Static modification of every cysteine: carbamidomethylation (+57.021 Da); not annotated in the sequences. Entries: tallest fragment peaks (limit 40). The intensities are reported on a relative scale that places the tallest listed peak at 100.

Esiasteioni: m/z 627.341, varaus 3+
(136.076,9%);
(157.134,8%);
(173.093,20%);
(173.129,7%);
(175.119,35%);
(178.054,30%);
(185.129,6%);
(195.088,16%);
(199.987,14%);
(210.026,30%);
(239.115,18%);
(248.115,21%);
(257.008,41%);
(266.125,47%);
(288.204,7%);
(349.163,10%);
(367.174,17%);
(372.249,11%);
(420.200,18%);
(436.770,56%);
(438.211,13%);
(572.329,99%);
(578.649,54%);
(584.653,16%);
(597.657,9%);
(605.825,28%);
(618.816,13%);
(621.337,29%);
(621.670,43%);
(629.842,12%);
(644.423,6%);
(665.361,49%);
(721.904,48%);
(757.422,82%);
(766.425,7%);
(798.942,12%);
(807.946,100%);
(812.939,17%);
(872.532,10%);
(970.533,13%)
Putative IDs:
1. AGHTAIADGVDEVTLRVR | confident
Modifications: none
Calculated monoisotopic mass: 1878.9912 Da
Matched intensity: 75%
Bonds covered: 11 of 17
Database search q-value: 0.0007
Protein match: Amidohydrolase (NITINOP_2052, A0A0S4KUP1)
Residues: 196-213
Protein's organism: Candidatus Nitrospira
Residues whose order the peaks leave open: A1-G2, G9-D11, T14-V17
Annotation: internal AI-CO 157.134, internal TA 173.093, y1 175.119, internal AI 185.129, internal GH 195.088, internal HT 239.115, b3-H2O 248.115, b3 266.125, b4-H2O 349.163, b4 367.174, y6(2+) 372.249, b5-H2O 420.200, y7(2+) 436.770, b5 438.211, y10(2+) 572.329, y16(3+) 584.653, precursor-H2O(3+) 621.337, precursor-H2O(3+) 13C 621.670, y11(2+) 629.842, y5 644.423, y12(2+) 665.361, y13(2+) 721.904, y14(2+) 757.422, y15-H2O(2+) 798.942, y15(2+) 807.946, y7 872.532, y8-NH3 970.533

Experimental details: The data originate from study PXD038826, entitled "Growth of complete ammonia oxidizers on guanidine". Taxon: Candidatus Nitrospira inopinata. The protease used was trypsin. Instrument: Q Exactive HF (fragmentation by HCD).